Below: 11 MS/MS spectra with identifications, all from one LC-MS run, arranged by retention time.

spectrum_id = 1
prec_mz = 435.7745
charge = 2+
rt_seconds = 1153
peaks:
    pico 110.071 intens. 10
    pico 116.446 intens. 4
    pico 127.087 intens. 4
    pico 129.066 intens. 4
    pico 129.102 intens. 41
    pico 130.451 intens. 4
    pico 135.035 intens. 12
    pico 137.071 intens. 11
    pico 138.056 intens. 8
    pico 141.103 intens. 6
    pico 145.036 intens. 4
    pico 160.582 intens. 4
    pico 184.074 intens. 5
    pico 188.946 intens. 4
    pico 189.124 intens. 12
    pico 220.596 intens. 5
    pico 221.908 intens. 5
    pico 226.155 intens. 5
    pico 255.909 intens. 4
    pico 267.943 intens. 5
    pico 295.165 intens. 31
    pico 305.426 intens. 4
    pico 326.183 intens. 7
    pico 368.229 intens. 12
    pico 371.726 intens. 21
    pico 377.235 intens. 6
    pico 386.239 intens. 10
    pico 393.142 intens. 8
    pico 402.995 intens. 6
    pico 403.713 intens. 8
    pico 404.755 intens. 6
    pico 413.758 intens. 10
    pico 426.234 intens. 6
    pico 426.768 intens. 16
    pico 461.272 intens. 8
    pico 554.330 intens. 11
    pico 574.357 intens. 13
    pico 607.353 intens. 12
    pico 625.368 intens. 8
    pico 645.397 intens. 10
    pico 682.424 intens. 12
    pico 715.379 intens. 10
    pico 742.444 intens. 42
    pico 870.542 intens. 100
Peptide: KPAIGSKAV
Conf.: confident, 99%
Formula: C39H71N11O11; Theoretical neutral mass: 869.5335 Da; Stretches of unproven order: G5-S6
Matched peaks:
y2	189.124
y5	461.272
y6	574.357
y7	645.397
y8	742.444
y8^2	371.726
b2	226.155
b6	554.330
b7	682.424
b8^2	377.235
y4-H2O	386.239
b8-H2O^2	368.229
p-H2O^2	426.768
p	870.542
internal PAIGS	426.234

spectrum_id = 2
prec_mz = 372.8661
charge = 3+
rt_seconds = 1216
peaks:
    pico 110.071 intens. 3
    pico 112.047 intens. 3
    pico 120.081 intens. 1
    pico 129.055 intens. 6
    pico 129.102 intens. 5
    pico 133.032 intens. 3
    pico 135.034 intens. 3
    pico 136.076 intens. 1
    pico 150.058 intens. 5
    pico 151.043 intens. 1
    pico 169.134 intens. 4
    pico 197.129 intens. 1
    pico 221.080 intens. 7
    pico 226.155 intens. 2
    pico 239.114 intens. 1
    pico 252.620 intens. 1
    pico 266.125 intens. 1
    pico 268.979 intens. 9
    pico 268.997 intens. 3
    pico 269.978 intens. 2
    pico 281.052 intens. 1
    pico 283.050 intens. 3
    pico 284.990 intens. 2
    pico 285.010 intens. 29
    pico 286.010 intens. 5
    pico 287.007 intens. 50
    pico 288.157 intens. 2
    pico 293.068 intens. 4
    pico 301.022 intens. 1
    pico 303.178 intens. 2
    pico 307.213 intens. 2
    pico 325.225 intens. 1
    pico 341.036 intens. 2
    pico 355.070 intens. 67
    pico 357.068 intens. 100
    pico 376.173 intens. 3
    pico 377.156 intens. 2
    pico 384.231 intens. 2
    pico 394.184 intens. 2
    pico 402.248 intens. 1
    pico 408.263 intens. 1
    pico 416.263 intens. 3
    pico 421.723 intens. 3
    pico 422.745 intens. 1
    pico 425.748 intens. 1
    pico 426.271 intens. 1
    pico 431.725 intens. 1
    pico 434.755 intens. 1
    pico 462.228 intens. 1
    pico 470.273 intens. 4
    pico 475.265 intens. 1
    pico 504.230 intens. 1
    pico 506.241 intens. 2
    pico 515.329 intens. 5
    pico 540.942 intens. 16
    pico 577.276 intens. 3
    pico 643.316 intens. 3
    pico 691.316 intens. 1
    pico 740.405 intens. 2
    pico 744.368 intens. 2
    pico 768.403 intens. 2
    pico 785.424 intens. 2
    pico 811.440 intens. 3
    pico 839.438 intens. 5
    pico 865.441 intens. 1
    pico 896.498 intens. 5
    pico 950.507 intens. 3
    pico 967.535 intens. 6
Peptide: KPVTNAREAM
Conf.: probable, 90%
Formula: C46H81N15O15S; Theoretical neutral mass: 1115.5757 Da; Stretches of unproven order: K1-P2
Matched peaks:
y1	150.058
y4	506.241
y5	577.276
y6	691.316
b2	226.155
b3	325.225
b4	426.271
b7^2	384.231
b8	896.498
b9	967.535
b3-H2O	307.213
b4-H2O	408.263
b9-NH3	950.507
b9-H2O^2	475.265
Likely interfering peptide: THHQVVQRI, charge 3, m/z 373.21; its peaks: b2 239.114, b3 376.173, y3 416.263, b4 504.230, y4 515.329

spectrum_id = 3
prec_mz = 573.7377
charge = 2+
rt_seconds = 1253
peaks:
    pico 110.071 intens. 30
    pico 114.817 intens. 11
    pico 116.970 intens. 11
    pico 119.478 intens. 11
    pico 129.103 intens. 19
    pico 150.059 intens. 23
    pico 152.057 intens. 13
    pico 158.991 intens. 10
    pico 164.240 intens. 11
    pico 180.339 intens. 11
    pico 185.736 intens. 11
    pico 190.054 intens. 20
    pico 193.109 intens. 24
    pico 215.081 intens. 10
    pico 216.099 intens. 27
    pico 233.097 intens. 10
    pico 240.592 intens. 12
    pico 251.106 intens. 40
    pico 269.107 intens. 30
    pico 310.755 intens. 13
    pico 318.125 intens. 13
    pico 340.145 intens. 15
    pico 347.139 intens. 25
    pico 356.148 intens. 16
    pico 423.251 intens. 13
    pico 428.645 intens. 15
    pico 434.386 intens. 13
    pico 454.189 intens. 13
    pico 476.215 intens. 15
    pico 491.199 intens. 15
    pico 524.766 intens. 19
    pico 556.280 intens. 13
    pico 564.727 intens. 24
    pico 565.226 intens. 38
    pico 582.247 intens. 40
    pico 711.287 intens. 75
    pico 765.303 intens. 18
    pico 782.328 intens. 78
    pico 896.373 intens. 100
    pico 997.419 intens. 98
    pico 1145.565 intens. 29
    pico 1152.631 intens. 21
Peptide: HMANQEANTM
Conf.: confident, 99%
Formula: C44H71N15O17S2; Theoretical neutral mass: 1145.4594 Da; Stretches of unproven order: H1-M2
Matched peaks:
y1	150.059
y2	251.106
y5	565.226
b2	269.107
b3	340.145
b4	454.189
b5	582.247
b6	711.287
b6^2	356.148
b7	782.328
b8	896.373
b9	997.419
y2-H2O	233.097
y3-H2O	347.139
b7-NH3	765.303
p-H2O^2	564.727
internal NT	216.099
imm H	110.071

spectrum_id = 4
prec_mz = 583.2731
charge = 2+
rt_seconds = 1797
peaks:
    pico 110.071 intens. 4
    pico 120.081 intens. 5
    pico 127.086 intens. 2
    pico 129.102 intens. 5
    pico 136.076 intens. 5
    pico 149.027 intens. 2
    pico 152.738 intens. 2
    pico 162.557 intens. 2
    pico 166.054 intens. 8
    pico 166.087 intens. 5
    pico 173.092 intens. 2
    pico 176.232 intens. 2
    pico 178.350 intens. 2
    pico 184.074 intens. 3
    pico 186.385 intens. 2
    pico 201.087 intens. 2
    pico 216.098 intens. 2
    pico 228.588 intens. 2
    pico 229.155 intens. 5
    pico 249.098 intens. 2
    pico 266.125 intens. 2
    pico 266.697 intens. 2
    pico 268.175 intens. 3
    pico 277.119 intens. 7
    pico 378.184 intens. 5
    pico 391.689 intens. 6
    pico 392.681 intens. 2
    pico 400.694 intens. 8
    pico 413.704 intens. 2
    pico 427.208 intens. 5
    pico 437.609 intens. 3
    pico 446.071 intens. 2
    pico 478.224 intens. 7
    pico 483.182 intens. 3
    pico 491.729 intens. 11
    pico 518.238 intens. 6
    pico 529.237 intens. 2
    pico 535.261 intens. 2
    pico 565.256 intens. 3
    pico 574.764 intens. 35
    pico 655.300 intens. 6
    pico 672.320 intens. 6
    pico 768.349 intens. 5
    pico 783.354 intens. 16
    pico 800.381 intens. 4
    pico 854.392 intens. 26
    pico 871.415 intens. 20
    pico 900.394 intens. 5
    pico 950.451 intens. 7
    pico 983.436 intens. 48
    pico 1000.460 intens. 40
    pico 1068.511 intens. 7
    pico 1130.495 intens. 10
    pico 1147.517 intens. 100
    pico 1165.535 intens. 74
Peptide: QSYRHQAEF
Conf.: confident, 99%
Formula: C51H72N16O16; Theoretical neutral mass: 1164.5312 Da; Stretches of unproven order: Q1-S2, Y3-R4
Matched peaks:
y1	166.087
y7	950.451
b2	216.098
b4	535.261
b5	672.320
b6	800.381
b6^2	400.694
b7	871.415
b8	1000.460
y2-H2O	277.119
b4-NH3	518.238
b5-NH3	655.300
b6-NH3	783.354
b6-H2O^2	391.689
b7-NH3	854.392
b7-H2O^2	427.208
b8-NH3	983.436
b8-H2O^2	491.729
p-NH3^2	574.764
p	1165.535
internal AE-CO	173.092
internal AE	201.087
internal HQ	266.125
imm H	110.071
imm F	120.081
imm Y	136.076

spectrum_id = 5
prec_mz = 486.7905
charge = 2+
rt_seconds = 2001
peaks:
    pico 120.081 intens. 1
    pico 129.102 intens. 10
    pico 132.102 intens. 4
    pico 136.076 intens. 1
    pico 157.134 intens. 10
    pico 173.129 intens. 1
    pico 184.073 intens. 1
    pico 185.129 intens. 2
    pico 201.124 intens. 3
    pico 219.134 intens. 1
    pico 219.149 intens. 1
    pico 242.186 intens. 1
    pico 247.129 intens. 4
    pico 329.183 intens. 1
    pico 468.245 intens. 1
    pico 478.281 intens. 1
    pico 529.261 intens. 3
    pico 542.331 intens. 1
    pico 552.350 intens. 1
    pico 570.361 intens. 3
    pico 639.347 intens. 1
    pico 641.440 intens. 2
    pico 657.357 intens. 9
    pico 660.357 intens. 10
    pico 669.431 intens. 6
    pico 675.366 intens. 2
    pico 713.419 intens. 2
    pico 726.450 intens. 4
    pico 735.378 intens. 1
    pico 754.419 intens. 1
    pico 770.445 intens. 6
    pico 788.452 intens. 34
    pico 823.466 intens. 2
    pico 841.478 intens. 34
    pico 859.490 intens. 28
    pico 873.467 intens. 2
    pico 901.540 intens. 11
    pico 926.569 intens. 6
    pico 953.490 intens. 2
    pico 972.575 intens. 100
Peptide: ALKKEVGDI
Conf.: confident, 99%
Formula: C43H77N11O14; Theoretical neutral mass: 971.5651 Da; Stretches of unproven order: K4-E5
Matched peaks:
y1	132.102
y2	247.129
y6	660.357
y7	788.452
y8	901.540
b2	185.129
b5	570.361
b6	669.431
b7	726.450
b8	841.478
y7-H2O	770.445
b5-H2O	552.350
b8-H2O	823.466
a2	157.134
a6	641.440
p-NH3^2	478.281
p	972.575
internal LK	242.186

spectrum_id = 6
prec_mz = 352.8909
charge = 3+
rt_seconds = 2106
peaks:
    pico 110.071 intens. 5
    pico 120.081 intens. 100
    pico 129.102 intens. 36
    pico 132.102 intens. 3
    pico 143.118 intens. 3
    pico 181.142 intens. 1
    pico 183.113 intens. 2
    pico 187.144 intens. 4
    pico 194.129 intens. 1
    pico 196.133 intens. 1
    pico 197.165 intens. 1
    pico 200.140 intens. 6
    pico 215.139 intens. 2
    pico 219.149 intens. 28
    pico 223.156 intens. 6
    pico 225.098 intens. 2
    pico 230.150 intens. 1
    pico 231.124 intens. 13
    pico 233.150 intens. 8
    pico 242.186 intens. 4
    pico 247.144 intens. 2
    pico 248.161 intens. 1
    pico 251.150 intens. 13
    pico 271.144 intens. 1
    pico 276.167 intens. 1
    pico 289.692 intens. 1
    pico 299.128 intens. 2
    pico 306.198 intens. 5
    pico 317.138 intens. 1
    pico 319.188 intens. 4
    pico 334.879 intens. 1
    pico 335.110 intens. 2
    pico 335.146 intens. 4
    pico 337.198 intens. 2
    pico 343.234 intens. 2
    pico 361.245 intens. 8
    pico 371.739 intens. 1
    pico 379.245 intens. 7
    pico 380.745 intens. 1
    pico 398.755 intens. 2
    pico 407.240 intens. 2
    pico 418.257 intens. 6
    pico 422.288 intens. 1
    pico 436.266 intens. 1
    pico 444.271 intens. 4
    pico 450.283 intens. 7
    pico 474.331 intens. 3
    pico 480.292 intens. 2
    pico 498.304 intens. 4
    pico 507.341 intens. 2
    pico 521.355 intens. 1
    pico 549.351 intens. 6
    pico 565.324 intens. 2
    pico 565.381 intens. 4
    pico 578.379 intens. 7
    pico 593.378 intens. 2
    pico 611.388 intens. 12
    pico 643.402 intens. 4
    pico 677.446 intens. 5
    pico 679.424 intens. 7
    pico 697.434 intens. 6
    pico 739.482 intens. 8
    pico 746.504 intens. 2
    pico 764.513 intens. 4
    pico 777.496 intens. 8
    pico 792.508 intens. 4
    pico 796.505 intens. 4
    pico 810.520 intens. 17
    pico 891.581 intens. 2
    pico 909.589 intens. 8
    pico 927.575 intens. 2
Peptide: FVAKHLKTI
Conf.: confident, 99%
Formula: C51H85N13O11; Theoretical neutral mass: 1055.6492 Da; Stretches of unproven order: none
Matched peaks:
y1	132.102
y2	233.150
y3	361.245
y4	474.331
y5	611.388
y5^2	306.198
y6	739.482
y7	810.520
y8	909.589
b2	247.144
y2-H2O	215.139
y3-H2O	343.234
y5-H2O	593.378
y7-H2O	792.508
y8-H2O	891.581
b5-H2O	565.324
a2	219.149
internal AK	200.140
internal HL-CO	223.156
internal KT	230.150
internal LK	242.186
internal HL	251.150
internal AKH	337.198
internal KHL	379.245
internal VAKH	436.266
internal AKHL	450.283
internal HLKT	480.292
internal KHLK	507.341
imm H	110.071
imm F	120.081

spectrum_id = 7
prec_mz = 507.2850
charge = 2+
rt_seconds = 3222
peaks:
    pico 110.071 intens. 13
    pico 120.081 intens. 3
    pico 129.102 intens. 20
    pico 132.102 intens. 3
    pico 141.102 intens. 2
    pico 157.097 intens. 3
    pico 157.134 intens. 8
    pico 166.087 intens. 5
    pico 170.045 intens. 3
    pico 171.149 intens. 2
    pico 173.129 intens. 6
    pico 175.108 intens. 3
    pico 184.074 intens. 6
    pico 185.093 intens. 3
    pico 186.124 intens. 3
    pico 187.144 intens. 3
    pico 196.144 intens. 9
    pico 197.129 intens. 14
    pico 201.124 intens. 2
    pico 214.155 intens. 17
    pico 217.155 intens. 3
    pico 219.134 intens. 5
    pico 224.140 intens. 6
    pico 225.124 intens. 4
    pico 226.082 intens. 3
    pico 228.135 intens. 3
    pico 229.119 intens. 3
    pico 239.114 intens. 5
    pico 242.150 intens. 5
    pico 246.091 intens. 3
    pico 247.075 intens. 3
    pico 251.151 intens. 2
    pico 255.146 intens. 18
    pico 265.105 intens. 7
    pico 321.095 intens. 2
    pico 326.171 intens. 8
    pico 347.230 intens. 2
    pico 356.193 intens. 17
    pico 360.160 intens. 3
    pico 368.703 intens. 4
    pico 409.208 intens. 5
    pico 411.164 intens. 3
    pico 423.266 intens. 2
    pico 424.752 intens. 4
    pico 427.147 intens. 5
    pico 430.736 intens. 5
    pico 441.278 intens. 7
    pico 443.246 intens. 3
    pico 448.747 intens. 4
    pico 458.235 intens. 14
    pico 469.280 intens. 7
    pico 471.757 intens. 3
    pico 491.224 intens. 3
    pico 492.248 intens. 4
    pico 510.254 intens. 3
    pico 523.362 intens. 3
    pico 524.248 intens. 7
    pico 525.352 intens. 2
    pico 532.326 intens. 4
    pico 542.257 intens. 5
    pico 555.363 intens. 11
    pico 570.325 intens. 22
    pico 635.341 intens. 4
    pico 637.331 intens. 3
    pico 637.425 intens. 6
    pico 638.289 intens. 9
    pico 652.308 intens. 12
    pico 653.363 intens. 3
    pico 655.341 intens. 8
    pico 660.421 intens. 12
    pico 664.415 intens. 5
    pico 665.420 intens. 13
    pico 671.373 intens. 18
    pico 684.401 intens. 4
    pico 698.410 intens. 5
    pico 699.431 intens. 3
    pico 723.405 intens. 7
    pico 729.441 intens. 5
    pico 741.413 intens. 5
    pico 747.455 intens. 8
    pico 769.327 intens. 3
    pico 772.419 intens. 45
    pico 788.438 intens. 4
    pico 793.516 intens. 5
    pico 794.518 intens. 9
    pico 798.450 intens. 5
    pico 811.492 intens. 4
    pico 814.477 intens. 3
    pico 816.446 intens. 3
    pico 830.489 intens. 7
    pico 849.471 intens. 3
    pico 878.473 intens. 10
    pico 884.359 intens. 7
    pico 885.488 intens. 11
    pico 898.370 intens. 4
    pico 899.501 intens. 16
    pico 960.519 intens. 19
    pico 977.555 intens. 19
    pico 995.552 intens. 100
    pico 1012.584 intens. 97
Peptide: QLTTTITHV
Conf.: confident, 99%
Formula: C44H76N12O15; Theoretical neutral mass: 1012.5553 Da; Stretches of unproven order: Q1-L2
Matched peaks:
y2	255.146
y3	356.193
y4	469.280
y5	570.325
y6	671.373
y7	772.419
b2	242.150
b8^2	448.747
y6-H2O	653.363
b2-H2O	224.140
b2-NH3	225.124
b3-NH3	326.171
b7-H2O	741.413
b8-H2O	878.473
a2	214.155
imm H	110.071

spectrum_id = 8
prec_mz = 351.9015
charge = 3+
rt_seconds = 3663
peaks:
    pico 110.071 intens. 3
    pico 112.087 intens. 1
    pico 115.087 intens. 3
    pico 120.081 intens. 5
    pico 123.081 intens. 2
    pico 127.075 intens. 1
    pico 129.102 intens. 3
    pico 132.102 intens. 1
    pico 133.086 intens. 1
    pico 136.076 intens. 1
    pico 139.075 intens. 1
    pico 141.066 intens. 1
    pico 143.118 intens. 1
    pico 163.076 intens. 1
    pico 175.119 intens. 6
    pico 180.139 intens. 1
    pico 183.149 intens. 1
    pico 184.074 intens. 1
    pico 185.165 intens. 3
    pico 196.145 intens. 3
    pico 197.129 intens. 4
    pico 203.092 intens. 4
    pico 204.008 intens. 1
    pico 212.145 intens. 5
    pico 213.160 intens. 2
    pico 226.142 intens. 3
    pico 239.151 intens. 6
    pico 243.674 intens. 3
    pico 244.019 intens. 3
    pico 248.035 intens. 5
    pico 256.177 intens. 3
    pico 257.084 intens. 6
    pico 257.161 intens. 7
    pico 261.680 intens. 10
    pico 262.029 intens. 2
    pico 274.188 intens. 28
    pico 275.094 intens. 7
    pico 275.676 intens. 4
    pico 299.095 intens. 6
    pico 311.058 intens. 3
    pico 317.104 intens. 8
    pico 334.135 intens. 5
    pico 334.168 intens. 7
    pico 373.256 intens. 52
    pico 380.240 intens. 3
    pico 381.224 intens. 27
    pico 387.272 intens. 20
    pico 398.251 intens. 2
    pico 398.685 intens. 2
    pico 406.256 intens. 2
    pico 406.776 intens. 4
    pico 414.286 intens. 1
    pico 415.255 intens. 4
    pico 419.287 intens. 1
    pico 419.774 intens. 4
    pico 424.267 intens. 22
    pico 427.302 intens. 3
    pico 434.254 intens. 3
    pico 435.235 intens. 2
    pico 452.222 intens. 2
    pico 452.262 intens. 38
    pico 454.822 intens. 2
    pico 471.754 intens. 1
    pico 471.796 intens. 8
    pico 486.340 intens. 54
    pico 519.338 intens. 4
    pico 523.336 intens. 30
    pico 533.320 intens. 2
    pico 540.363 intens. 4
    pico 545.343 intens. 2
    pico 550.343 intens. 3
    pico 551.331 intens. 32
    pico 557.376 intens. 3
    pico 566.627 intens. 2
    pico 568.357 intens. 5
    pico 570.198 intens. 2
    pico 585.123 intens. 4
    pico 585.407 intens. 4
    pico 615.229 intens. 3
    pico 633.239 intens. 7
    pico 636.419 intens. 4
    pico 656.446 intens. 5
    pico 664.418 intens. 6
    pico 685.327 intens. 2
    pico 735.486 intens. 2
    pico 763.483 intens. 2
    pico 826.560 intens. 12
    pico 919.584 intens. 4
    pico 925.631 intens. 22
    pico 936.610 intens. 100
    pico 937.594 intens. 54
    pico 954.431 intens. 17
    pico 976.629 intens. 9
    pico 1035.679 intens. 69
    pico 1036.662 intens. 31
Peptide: QLRAVIVRV
Conf.: confident, 99%
Formula: C47H88N16O11; Theoretical neutral mass: 1052.6818 Da; Stretches of unproven order: none
Matched peaks:
y2	274.188
y3	373.256
y4	486.340
y4^2	243.674
y5	585.407
y6	656.446
y7^2	406.776
y8	925.631
b3	398.251
b5	568.357
b8	936.610
y2-H2O	256.177
y2-NH3	257.161
b3-H2O	380.240
b3-NH3	381.224
b4-NH3	452.262
b4-H2O^2	226.142
b5-H2O	550.343
b5-NH3	551.331
b5-H2O^2	275.676
b6-NH3	664.418
b7-NH3	763.483
b8-NH3	919.584
a5	540.363
internal VI-CO	185.165
internal VI	213.160
imm R-NH3	112.087

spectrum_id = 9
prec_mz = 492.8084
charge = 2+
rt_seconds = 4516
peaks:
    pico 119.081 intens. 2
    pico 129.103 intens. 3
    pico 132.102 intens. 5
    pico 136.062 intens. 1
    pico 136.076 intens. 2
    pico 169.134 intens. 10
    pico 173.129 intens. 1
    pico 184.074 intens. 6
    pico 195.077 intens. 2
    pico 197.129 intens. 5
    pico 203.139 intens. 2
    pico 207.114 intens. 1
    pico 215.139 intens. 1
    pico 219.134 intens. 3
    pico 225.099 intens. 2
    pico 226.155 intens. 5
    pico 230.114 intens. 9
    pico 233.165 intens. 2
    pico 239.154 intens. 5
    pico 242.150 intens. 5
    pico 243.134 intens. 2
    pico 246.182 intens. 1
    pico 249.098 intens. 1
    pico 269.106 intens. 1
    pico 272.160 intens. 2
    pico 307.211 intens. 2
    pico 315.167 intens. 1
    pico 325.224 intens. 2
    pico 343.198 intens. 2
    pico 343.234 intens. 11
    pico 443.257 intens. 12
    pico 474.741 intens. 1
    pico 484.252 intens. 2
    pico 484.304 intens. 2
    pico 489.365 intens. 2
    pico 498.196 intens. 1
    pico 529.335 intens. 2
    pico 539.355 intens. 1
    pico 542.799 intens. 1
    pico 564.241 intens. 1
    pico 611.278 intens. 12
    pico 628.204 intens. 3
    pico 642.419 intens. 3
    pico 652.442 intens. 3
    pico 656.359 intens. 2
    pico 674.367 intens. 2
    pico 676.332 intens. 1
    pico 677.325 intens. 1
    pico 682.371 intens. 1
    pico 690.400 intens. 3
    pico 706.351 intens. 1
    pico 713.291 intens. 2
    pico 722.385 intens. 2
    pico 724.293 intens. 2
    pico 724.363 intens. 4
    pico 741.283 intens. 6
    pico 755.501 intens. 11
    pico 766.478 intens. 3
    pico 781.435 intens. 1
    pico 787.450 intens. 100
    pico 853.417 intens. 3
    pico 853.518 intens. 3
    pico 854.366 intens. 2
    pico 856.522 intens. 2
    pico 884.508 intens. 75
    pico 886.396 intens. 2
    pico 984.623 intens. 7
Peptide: KPVLTINSI
Conf.: probable, 90%
Formula: C45H81N11O13; Theoretical neutral mass: 983.6015 Da; Stretches of unproven order: L4-T5
Matched peaks:
y1	132.102
y2	219.134
y8	856.522
b2	226.155
b3	325.224
b5	539.355
b6	652.442
b7	766.478
b8	853.518
y3-H2O	315.167
b3-H2O	307.211
Likely interfering peptide: VPPSRLMAL, charge 2, m/z 492.29; its peaks: b2 197.129, y2 203.139, y6 690.400, b7 781.435, y7 787.450, y8 884.508

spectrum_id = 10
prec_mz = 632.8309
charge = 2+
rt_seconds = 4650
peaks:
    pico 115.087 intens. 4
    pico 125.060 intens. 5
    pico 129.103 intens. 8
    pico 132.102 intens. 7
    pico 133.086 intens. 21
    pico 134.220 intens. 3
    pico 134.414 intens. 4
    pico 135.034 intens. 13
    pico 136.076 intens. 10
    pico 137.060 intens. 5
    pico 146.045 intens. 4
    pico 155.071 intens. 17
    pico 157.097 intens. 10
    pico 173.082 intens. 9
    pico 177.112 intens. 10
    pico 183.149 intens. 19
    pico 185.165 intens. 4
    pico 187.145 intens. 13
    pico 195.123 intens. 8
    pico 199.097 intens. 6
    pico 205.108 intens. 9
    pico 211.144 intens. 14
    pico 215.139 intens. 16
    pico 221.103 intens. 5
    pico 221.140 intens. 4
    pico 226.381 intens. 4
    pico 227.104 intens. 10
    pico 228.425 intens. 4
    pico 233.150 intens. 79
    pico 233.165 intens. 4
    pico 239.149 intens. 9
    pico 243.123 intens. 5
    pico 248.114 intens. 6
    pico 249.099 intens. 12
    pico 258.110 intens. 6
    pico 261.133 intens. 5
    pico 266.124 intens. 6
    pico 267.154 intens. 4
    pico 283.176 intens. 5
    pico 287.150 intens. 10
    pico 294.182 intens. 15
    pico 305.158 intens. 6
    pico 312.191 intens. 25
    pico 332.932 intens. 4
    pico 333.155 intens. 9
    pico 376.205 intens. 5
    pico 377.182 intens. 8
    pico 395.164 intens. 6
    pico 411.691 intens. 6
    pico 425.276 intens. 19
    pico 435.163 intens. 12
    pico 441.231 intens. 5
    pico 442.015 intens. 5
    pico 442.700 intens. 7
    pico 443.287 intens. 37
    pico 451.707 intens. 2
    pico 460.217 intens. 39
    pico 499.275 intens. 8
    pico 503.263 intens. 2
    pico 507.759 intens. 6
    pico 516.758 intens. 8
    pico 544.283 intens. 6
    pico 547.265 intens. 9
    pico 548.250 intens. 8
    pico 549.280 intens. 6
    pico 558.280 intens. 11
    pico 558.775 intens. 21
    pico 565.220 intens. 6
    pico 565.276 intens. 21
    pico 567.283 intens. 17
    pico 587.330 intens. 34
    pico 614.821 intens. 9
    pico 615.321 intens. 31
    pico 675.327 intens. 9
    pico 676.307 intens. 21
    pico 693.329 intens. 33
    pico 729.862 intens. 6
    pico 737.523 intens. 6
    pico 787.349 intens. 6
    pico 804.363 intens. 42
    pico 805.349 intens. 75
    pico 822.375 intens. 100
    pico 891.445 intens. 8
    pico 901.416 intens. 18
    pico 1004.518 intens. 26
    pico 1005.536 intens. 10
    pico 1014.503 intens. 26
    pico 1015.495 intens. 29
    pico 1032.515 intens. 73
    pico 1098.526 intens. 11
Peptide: QHEGLQEPLTL
Conf.: confident, 99%
Formula: C55H89N15O19; Theoretical neutral mass: 1263.6459 Da; Stretches of unproven order: Q1-H2, G4-L5
Matched peaks:
y1	132.102
y2	233.150
y4	443.287
b2	266.124
b3	395.164
b5	565.276
b6	693.329
b7	822.375
b7^2	411.691
b8^2	460.217
b9	1032.515
b9^2	516.758
b10^2	567.283
y2-H2O	215.139
y4-H2O	425.276
b2-H2O	248.114
b2-NH3	249.099
b4-NH3	435.163
b5-H2O	547.265
b5-NH3	548.250
b6-H2O	675.327
b6-NH3	676.307
b7-H2O	804.363
b7-NH3	805.349
b8-H2O	901.416
b8-NH3^2	451.707
b9-H2O	1014.503
b9-NH3	1015.495
b9-H2O^2	507.759
b10-H2O^2	558.280
b10-NH3^2	558.775
a9	1004.518
internal PL-CO	183.149
internal PL	211.144
internal EP	227.104
internal QE	258.110
internal PLT-H2O	294.182
internal PLT	312.191
internal EPLT	441.231

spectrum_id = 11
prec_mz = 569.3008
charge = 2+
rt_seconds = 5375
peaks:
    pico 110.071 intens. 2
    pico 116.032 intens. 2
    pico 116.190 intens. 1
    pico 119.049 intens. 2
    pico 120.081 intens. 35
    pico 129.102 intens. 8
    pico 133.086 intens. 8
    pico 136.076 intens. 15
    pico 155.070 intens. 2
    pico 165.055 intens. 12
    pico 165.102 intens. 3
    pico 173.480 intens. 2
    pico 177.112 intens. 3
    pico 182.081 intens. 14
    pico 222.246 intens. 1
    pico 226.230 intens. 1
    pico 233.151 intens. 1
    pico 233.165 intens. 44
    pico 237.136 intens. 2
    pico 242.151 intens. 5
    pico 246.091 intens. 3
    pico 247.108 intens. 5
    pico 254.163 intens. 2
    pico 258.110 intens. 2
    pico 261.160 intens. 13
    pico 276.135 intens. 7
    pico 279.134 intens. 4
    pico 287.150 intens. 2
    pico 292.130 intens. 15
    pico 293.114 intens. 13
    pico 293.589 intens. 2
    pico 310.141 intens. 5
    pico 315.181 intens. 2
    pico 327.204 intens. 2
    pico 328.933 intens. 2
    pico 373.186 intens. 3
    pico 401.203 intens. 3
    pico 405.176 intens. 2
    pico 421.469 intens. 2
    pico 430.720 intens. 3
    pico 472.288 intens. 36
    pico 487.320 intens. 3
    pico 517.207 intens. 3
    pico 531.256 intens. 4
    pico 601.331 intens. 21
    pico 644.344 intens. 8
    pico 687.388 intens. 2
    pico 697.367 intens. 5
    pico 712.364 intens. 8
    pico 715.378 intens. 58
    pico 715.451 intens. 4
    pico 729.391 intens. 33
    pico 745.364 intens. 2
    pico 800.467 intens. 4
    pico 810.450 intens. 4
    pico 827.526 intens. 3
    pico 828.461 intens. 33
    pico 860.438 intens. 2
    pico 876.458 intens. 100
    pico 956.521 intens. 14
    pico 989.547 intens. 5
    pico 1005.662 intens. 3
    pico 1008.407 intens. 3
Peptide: KWTDLALQY
Conf.: confident, 99%
Formula: C54H80N12O15; Theoretical neutral mass: 1136.5866 Da; Stretches of unproven order: K1-W2, T3-D4
Matched peaks:
y1	182.081
y2	310.141
b2	315.181
b4	531.256
b5	644.344
b6	715.378
b7	828.461
b8	956.521
y2-H2O	292.130
y2-NH3	293.114
b6-H2O	697.367
b7-H2O	810.450
a6	687.388
a7	800.467
internal TDLA	401.203
imm Y	136.076

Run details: Species: Homo sapiens. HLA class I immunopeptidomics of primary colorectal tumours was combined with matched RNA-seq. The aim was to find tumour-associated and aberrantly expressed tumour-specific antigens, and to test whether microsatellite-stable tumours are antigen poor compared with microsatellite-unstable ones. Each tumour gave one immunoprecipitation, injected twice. The sample: material: primary tumor tissue (colon); clinical group: colorectal adenocarcinoma; extract: HLA class I peptides (W6/32 immunoprecipitation). Enzyme: none (no digestion step). Acquired on Orbitrap Ascend.